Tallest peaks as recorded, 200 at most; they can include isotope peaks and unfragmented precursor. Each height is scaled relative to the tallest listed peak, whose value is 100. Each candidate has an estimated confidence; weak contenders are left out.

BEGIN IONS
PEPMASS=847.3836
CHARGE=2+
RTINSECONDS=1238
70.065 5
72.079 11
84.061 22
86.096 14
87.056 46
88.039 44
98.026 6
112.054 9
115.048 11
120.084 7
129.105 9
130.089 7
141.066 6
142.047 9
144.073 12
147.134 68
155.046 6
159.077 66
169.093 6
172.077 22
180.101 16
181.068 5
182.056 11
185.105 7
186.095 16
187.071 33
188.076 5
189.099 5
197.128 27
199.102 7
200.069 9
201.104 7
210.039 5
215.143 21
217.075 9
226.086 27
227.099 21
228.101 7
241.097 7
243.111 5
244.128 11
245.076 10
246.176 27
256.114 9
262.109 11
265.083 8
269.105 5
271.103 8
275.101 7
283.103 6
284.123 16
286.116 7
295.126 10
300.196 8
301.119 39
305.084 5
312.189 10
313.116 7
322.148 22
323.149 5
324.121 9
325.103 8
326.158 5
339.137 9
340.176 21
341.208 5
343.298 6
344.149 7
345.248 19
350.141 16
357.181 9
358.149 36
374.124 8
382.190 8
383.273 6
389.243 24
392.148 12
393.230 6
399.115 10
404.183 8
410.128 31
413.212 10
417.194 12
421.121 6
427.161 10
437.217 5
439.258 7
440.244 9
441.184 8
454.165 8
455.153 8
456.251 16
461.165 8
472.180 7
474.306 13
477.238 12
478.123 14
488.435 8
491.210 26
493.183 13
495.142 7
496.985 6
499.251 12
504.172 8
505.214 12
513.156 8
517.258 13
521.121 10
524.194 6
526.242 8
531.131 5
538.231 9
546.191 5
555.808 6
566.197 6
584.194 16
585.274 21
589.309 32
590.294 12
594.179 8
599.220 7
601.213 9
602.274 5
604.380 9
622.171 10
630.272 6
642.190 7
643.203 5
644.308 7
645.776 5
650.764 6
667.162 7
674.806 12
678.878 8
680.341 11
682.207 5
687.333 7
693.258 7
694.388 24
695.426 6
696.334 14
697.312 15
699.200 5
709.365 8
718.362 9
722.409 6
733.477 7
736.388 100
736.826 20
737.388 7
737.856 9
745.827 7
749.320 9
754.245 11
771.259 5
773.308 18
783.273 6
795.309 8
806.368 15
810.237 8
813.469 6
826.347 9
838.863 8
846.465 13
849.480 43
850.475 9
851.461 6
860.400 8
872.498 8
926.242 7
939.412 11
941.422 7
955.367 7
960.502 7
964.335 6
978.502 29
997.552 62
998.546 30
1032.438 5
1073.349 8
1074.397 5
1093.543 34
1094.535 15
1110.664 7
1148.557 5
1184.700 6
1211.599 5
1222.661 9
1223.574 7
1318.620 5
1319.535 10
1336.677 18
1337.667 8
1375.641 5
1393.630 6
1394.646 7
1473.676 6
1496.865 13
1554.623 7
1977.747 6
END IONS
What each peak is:
246.18 → y2
345.25 → y3
474.31 → y4
589.31 → y5
736.39 → y6
849.48 → y7
978.50 → y8
1093.54 → y9
1336.68 → y11
1393.63 → y12
697.31 → y12 2+
187.07 → b2
301.12 → b3
358.15 → b4
472.18 → b5
601.21 → b6
129.11 → y1-H2O
130.09 → y1-NH3
718.36 → y6-H2O
960.50 → y8-H2O
1318.62 → y11-H2O
1375.64 → y12-H2O
745.83 → y13-NH3 2+
283.10 → b3-H2O
454.17 → b5-H2O
455.15 → b5-NH3
584.19 → b6-NH3
699.20 → b7-NH3
88.04 → a1
159.08 → a2
838.86 → p-NH3 2+
243.11 → int ANG
286.12 → int NGN
344.15 → int DEV
374.12 → int EDE
392.15 → int FDE
491.21 → int FDEV
72.08 → immonium V
86.10 → immonium L/I
87.06 → immonium N
120.08 → immonium F
188.08 → b2 isotope
737.39 → y6 isotope
850.48 → y7 isotope
1094.54 → y9 isotope
1337.67 → y11 isotope
1394.65 → y12 isotope
Match: DANGNEDEIFDEVVK
Probability: 99%
Chemical formula: C71H108N18O30
Matched intensity: 35%
Cleavages seen: 12 of 14
From protein: Adenylate kinase 1 (412632, A0A7M6UVQ5)
Location: 169-183
Species: Apis mellifera
Neutral mass: 1692.753 Da
Cleavage: one end was not made by the enzyme

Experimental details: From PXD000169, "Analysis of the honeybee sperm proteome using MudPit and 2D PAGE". Sample species: Apis mellifera. The study catalogues the proteins of honeybee sperm. Sperm was separated from seminal fluid of pooled ejaculates from sexually mature males and analysed by 2D PAGE with LC-MS of spots and by gel-free MudPIT. Sample details: material: sperm; time: adult male, 2-3 weeks after emergence; method: MudPIT, strong cation exchange then C18, Agilent QTOF. Proteins were proteolysed with trypsin.